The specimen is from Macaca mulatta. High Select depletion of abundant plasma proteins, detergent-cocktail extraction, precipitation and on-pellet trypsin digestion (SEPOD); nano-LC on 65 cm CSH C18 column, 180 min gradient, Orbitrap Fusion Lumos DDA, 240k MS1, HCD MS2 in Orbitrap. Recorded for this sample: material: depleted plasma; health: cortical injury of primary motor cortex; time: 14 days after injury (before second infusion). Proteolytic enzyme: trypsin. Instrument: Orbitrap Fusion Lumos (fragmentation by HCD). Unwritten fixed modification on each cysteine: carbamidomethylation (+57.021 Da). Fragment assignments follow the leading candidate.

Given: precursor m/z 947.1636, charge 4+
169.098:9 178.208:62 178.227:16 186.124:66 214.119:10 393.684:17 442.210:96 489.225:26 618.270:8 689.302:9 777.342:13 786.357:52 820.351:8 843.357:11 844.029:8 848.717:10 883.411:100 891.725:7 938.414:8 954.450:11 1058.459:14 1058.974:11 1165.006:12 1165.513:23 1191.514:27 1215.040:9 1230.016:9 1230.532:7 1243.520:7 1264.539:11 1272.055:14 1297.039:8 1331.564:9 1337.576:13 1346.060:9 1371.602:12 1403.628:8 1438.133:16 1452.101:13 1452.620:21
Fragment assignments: y4 489.225 | y5 618.270 | y6 689.302 | y7 786.357 | y7++ 393.684 | y8 883.411 | y8++ 442.210 | y9 954.450 | y11 1243.520 | y31+++ 1191.514 | b2 214.119 | b20++ 1165.006 | b22++ 1272.055 | b25++ 1452.101 | a2 186.124 | int AP 169.098 | b20++ iso1 1165.513
Peptide candidates:
1. NVPNCGRGYHLNEEGTRCVDVDECAPPAEPCGR	90%
Modifications: only the fixed ones
Intensity explained: 63%
Protein match: Fibulin-1 (FBLN1, F6PLV7)
Location: 337-369
Protein's organism: Macaca mulatta
Measured neutral mass: 3784.625 Da